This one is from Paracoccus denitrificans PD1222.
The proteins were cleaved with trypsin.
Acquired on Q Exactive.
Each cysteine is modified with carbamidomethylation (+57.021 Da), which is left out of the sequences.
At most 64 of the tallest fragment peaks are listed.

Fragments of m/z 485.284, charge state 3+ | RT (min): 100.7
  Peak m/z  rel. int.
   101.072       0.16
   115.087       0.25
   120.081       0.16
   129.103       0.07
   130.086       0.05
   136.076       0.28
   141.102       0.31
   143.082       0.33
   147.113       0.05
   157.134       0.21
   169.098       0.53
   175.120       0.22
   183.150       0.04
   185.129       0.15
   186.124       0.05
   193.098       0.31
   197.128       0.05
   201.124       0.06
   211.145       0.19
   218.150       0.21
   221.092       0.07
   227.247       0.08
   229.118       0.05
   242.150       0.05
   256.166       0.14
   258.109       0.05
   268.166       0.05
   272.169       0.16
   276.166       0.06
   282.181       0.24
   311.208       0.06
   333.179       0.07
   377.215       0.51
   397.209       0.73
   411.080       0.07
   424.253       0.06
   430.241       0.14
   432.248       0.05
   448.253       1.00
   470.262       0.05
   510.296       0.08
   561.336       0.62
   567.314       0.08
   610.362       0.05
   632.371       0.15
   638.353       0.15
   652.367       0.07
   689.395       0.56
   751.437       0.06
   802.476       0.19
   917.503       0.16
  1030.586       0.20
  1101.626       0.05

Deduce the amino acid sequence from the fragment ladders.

The neutral mass of the precursor (m/z 485.284, 3+) is 1452.830 Da.

y fragments, read from the C-terminus, starting with one water and one proton (19.018):
y1 175.120: +156.102 = R
y2 276.166: +101.046 = T
y3 377.215: +101.049 = T
y4 448.253: +71.038 = A
y5 561.336: +113.083 = L/I
y6 632.371: +71.035 = A
y7 689.395: +57.024 = G
y8 802.476: +113.081 = L/I
y9 917.503: +115.027 = D
y10 1030.586: +113.083 = L/I
y11 1101.626: +71.040 = A
Delta mass, final y ion to intact peptide (MH+): 352.21 = an unresolved gap

b series read N-terminus first; origin at a proton (1.007):
b2 143.082: +142.075 = tentatively A + A
b3 256.166: +113.084 = L/I
b5 424.253: +168.087 = a mass that would fit A + P
b7 652.367: +228.114 = a mass that would fit D + L/I, or E + V

Given the precursor mass, the b ion at 256.166 and the y ion at 1101.626 break bonds that are 97.05 apart: P

Reading, N- to C-terminus: <142.075>LPALDLGALATTR (unresolved stretches are given as masses). Read L as L or I.

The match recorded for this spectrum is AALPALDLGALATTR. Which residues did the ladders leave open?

- AA: calculated 142.074, observed 142.075
The whole peptide comes to 1452.830 Da, against 1452.830 measured.

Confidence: near certain, 99%
Ion assignments:
y1: 175.120
y2: 276.166
y3: 377.215
y4: 448.253
y5: 561.336
y6: 632.371
y7: 689.395
y8: 802.476
y9: 917.503
y10: 1030.586
y11: 1101.626
b2: 143.082
b3: 256.166
b5: 424.253
b7: 652.367
y4-H2O: 430.241
y5-H2O^2: 272.169
a2: 115.087
internal PA-CO: 141.102
internal AL-CO: 157.134
internal PA: 169.098
internal LP-CO: 183.150
internal AL: 185.129
internal LD-CO: 201.124
internal LP: 211.145
internal LD: 229.118
internal LGA: 242.150
internal ALP: 282.181
internal PALD: 397.209
internal PALDL: 510.296
internal PALDLG: 567.314